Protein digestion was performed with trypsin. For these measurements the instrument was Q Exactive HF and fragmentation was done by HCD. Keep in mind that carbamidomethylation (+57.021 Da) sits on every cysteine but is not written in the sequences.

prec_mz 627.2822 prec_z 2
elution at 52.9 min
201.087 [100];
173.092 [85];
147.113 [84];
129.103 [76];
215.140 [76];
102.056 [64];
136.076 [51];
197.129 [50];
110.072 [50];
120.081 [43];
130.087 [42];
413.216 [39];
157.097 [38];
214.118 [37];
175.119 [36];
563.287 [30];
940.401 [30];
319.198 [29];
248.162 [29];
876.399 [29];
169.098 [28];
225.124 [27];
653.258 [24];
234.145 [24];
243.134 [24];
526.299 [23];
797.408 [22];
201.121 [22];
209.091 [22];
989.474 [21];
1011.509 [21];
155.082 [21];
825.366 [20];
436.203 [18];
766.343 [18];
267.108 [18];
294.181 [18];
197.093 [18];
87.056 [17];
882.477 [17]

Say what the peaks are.
147.113 is y1, 234.145 is y2, 436.203 is y4, 825.366 is y7, 940.401 is y8, 201.087 is b2, 129.103 is y1-H2O, 130.087 is y1-NH3, 876.399 is y8-CH4SO, 989.474 is y9-CH4SO, 173.092 is a2, 102.056 is E immonium

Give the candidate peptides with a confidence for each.
AELDLM(ox)ESDSK
Assignment confidence: 99%